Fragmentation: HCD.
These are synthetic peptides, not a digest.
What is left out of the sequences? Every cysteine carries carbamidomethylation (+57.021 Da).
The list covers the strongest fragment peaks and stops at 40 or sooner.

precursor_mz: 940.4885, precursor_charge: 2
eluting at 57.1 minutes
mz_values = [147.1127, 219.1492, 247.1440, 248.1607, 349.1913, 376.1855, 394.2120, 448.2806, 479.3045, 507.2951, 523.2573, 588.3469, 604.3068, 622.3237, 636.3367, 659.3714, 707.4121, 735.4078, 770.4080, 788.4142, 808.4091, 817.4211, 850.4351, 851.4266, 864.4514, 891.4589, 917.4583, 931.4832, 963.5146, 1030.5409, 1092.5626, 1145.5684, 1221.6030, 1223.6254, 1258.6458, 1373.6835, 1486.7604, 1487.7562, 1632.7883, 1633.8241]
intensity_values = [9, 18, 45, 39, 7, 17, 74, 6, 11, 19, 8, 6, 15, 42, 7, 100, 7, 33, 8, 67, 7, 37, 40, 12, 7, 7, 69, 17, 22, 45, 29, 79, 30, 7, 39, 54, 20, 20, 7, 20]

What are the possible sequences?
VFFLDLDLEEPNSLTK
P(correct): 99%

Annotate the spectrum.
147.1127 is y1, 219.1492 is a2, 247.1440 is b2, 248.1607 is y2, 376.1855 is internal-FLD, 394.2120 is b3, 448.2806 is y4, 479.3045 is a4, 507.2951 is b4, 523.2573 is internal-FFLD, 604.3068 is b5-18, 622.3237 is b5, 659.3714 is y6, 707.4121 is a6, 735.4078 is b6, 770.4080 is y7-18, 788.4142 is y7, 808.4091 is y14-18^2+, 817.4211 is y14^2+, 850.4351 is b7, 917.4583 is y8, 931.4832 is prec-18^2+, 963.5146 is b8, 1030.5409 is y9, 1092.5626 is b9, 1145.5684 is y10, 1221.6030 is b10, 1258.6458 is y11, 1373.6835 is y12, 1486.7604 is y13, 1487.7562 is y13 M+1, 1633.8241 is y14

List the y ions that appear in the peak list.
y1, y2, y4, y6, y7, y8, y9, y10, y11, y12, y13 and y14.

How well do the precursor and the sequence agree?
theoretical_mz=940.4880; error=+0.5 ppm.

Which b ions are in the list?
b2, b3, b4, b5, b6, b7, b8, b9 and b10.

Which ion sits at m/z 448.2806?
At m/z 448.2806: y4, corresponding to the last 4 residues (SLTK), charge 1+.